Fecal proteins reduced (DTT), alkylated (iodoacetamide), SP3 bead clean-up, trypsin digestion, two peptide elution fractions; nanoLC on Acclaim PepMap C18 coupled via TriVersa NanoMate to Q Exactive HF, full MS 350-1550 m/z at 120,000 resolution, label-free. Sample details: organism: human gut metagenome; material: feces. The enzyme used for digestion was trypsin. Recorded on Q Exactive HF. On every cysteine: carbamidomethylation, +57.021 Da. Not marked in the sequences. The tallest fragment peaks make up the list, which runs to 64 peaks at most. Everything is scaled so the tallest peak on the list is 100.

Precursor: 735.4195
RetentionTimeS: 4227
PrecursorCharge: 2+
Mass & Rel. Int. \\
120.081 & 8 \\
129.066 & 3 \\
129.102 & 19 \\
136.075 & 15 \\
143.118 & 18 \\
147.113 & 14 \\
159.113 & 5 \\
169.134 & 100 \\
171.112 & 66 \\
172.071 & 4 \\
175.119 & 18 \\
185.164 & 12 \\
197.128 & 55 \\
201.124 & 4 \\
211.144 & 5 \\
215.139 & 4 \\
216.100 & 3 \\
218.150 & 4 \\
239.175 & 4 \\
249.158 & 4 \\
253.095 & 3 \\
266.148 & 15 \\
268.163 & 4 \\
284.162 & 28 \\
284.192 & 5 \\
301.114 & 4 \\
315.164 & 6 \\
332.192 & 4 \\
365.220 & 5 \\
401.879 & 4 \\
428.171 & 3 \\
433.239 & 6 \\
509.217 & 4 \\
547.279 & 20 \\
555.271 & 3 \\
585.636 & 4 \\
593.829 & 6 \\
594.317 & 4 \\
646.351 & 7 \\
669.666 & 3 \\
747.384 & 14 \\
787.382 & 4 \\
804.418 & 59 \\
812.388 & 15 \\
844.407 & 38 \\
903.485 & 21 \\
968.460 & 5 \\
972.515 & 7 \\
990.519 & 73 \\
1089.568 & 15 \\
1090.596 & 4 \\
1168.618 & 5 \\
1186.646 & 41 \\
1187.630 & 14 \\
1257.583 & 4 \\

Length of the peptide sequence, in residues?
It has 15 residues.

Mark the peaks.
- 129.10: y1-H2O
- 143.12: a2
- 147.11: y1
- 169.13: internal PV-CO
- 171.11: b2
- 197.13: internal PV
- 201.12: y2-NH3
- 211.14: internal IP
- 218.15: y2
- 266.15: internal PVS-H2O
- 284.16: internal PVS
- 284.19: b3
- 315.16: y3-NH3
- 332.19: y3
- 433.24: y4
- 547.28: y5
- 593.83: y12++
- 646.35: y6
- 787.38: y8-NH3
- 804.42: y8
- 903.49: y9
- 972.52: y10-H2O
- 990.52: y10
- 1168.62: y12-H2O
- 1186.65: y12

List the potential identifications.
VAIPVSVGTVNTNAK
Certainty: 99%
Runners-up: none close